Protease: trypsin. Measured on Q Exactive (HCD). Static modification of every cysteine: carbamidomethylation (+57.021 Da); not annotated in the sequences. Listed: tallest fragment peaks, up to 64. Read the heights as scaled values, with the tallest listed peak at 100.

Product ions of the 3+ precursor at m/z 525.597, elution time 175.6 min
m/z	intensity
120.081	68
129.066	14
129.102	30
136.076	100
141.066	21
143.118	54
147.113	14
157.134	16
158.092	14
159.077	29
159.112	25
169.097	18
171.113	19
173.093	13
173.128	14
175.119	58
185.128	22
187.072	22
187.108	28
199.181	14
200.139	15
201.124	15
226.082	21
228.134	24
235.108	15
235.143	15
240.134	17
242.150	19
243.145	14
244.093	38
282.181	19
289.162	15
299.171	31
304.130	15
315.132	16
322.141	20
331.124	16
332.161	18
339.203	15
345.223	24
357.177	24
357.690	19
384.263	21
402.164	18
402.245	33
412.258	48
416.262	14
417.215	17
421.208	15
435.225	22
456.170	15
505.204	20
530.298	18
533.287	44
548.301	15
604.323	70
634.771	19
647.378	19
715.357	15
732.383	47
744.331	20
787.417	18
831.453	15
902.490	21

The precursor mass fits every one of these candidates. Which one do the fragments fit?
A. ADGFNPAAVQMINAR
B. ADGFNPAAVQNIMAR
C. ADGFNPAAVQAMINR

C fits best. Per candidate, the matched b and y ions number 9 for A, 9 for B and 12 for C.

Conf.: high, 99%
Marked peaks: 604.323 (y_5); 120.081 (immonium F); 175.119 (y_1); 732.383 (y_6); 533.287 (y_4); 244.093 (b_3); 402.245 (y_3); 299.171 (AVQ internal); 159.077 (a_2); 187.072 (b_2); 226.082 (b_3-H2O); 902.490 (y_8); 505.204 (b_5); 744.331 (b_8); 242.150 (AAV internal); 240.134 (PAA internal); 339.203 (PAAV internal); 289.162 (y_2); 831.453 (y_7); 715.357 (y_6-NH3); 158.092 (y_1-NH3)